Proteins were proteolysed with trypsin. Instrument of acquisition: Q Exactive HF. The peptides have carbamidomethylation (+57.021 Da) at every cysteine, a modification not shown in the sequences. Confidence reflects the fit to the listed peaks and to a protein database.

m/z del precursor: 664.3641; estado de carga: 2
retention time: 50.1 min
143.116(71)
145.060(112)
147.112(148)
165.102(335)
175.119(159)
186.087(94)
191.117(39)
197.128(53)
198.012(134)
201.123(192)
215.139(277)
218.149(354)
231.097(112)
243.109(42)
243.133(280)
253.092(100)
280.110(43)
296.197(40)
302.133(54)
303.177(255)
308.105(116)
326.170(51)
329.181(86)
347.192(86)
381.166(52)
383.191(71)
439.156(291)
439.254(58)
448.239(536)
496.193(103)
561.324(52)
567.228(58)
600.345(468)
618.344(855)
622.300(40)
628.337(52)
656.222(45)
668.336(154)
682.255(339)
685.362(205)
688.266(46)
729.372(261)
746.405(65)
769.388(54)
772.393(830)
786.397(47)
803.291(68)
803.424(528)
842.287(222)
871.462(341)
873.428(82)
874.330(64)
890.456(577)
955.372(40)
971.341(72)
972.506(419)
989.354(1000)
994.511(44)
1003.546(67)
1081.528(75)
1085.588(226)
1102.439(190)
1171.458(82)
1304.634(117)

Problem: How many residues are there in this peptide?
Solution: 12 residues.

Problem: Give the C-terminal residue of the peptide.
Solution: It is arginine (R).

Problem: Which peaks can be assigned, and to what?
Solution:
175.119 → y1+
215.139 → a2+
243.133 → b2+
303.177 → y2+
326.170 → int. PID
383.191 → int. GPID
439.254 → b4-H2O+
628.337 → y5+
668.336 → y6-NH3+
685.362 → y6+
772.393 → y7+
871.462 → y8+
972.506 → y9+
1085.588 → y10+

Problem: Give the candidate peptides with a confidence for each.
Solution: LEITVSGPIDQR (almost certain, 99%)
Probably co-isolated: FCGWHDADLSGQGITEAK [z=3] - y1+ 147.112, y2+ 218.149, b2+ 308.105, y3+ 347.192, y4+ 448.239, y5+ 561.324, y6+ 618.344, b5+ 688.266, y7+ 746.405, b6+ 803.291, y8+ 803.424, b7+ 874.330, y9+ 890.456, b8+ 989.354, y10+ 1003.546, b9+ 1102.439, y13+ 1304.634